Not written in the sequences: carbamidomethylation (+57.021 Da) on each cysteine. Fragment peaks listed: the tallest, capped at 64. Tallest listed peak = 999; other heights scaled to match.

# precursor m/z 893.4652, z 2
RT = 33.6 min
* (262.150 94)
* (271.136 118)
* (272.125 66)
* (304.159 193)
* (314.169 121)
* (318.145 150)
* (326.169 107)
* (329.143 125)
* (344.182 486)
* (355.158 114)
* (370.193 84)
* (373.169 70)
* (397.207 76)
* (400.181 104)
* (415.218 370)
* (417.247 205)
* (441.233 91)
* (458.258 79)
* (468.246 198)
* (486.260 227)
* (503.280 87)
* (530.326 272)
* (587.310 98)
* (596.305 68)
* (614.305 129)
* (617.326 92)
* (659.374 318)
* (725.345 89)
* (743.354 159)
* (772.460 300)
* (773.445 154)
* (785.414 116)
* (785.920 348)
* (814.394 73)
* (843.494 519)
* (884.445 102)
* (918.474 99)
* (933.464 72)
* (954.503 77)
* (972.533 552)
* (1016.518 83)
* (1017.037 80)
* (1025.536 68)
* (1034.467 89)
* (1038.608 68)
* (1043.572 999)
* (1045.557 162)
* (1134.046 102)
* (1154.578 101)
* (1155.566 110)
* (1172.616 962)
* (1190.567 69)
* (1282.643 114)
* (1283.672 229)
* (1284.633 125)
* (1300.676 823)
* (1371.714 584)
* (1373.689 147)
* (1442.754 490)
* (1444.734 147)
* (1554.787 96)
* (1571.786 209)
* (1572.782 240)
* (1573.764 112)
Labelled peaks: 304.159: y2 +ER; 417.247: y3 +L; 530.326: y4 +L; 659.374: y5 +E; 772.460: y6 +L; 843.494: y7 +A; 972.533: y8 +E; 1043.572: y9 +A; 1172.616: y10 +E; 1300.676: y11 +Q; 1371.714: y12 +A; 1442.754: y13 +A; 1571.786: y14 +E; 344.182: b3 +TLE; 415.218: b4 +A; 486.260: b5 +A; 614.305: b6 +Q; 743.354: b7 +E; 814.394: b8 +A; 1282.643: y11-18; 1283.672: y11-17; 1554.787: y14-17; 326.169: b3-18; 397.207: b4-18; 468.246: b5-18; 596.305: b6-18; 725.345: b7-18; 458.258: a5; 884.445: precursor-18(2+); 272.125: internal EAA; 314.169: internal LEA; 329.143: internal AQE; 400.181: internal EAAQ; 1572.782: y14 13C
Shortlist:
1) TLEAAQEAEALELLER - 0.99
Modified residues: none
Formula: C76H128N20O29
Theoretical neutral mass: 1784.9156 Da
Explained intensity: 74%
Bonds covered: 13 of 15
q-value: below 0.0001
From protein: CheW-like domain-containing protein (MXAN_6030, Q1CZK8)
Organism: Myxococcus xanthus

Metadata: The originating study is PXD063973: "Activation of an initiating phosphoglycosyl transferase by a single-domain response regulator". Taxonomy: Myxococcus xanthus DK 1622. Recorded for this sample: strain: DK1622 background; material: cells. The digestion used trypsin. Recorded with HCD fragmentation (instrument: Orbitrap Exploris 480).